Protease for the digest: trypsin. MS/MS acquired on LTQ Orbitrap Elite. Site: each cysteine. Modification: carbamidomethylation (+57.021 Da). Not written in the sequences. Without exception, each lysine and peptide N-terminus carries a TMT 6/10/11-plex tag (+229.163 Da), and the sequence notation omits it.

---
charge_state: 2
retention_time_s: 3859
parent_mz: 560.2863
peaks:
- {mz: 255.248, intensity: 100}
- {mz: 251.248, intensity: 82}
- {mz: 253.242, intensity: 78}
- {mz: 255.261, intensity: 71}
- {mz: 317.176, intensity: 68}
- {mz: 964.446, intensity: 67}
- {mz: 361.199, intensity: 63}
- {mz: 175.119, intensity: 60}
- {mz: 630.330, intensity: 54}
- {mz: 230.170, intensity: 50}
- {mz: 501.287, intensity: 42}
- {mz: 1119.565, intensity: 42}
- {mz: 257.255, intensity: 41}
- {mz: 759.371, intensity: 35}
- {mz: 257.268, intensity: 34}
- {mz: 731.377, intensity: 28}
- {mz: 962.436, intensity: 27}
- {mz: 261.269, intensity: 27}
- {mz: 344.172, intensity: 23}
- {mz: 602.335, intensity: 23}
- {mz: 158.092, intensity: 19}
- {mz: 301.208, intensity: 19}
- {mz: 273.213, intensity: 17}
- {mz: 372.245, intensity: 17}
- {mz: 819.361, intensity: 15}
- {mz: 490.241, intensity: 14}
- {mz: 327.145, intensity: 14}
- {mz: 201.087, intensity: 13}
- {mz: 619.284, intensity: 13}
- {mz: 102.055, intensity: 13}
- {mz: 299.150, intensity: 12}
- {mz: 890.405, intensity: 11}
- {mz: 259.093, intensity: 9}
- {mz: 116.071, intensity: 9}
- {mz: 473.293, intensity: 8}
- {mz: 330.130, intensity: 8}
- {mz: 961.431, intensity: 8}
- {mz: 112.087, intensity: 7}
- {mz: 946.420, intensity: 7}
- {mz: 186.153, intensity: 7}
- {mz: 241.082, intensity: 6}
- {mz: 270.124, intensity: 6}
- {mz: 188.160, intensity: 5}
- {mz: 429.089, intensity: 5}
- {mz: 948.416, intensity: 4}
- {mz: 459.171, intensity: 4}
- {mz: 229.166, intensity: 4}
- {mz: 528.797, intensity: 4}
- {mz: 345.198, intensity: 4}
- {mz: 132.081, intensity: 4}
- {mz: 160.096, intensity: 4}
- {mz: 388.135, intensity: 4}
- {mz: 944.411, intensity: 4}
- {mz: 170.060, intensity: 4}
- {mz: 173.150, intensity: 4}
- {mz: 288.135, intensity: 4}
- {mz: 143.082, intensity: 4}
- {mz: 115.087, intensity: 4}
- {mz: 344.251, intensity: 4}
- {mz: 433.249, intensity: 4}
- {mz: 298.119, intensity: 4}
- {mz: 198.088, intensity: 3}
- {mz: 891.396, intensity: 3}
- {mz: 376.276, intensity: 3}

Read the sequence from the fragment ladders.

In neutral form, the 2+ precursor at m/z 560.2863 has a mass of 1118.558 Da.

Take water plus a proton (19.018) as the start and read the y series from the C-terminus:
y1 175.119: +156.101 = R
y2 361.199: +186.080 = W
y3 490.241: +129.042 = E
y4 619.284: +129.043 = E
y6 819.361: +200.077 = possibly A + E
Delta mass, final y ion to intact peptide (MH+): 300.20 = A with the terminal +229.16

b ladder, read from the N-terminal end, beginning with a proton (1.007):
b1 301.208: +300.201 = A with the terminal +229.16
b2 372.245: +71.037 = A
b3 501.287: +129.042 = E
b4 630.330: +129.043 = E
b5 759.371: +129.041 = E
Between the last b ion and the whole peptide (MH+ - H2O): 342.18 = possibly R + W

AAEEEWR is the matched peptide, and its calculated mass is 1118.556 Da.

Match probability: 99%
Assignments: 175.119 is y1; 361.199 is y2; 490.241 is y3; 619.284 is y4; 819.361 is y6; 301.208 is b1; 372.245 is b2; 501.287 is b3; 630.330 is b4; 759.371 is b5; 158.092 is y1-NH3; 344.172 is y2-NH3; 273.213 is a1; 344.251 is a2; 473.293 is a3; 602.335 is a4; 731.377 is a5; 1119.565 is parent; 330.130 is internal AEE; 388.135 is internal EEE; 459.171 is internal AEEE; 102.055 is E immonium; 112.087 is R-NH3 immonium; 230.170 is cleaved tag